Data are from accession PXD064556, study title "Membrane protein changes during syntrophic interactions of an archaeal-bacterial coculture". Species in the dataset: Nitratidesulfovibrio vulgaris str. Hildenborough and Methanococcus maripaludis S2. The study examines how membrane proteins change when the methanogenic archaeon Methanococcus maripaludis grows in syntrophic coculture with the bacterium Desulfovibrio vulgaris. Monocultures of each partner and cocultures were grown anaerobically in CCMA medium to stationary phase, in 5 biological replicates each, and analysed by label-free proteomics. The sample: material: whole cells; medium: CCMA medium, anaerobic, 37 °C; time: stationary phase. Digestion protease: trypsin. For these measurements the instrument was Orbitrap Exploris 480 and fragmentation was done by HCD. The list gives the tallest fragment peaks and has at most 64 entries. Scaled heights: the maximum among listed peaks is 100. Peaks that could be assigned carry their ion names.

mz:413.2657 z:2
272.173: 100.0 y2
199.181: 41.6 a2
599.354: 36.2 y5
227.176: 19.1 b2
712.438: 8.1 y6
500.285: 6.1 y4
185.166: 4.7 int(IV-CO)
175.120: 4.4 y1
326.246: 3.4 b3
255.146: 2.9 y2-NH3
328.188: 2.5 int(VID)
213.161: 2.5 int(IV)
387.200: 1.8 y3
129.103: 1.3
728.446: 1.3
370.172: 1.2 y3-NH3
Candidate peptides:
- IIVIDPR 99%
Molecular formula: C38H68N10O10
Monoisotopic mass: 824.5120 Da
Matched intensity: 99%
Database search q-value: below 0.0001
Protein match: F420-dependent formate dehydrogenase 1 subunit alpha (fdhA1, Q6LXQ1)
Observed mass: 824.517 Da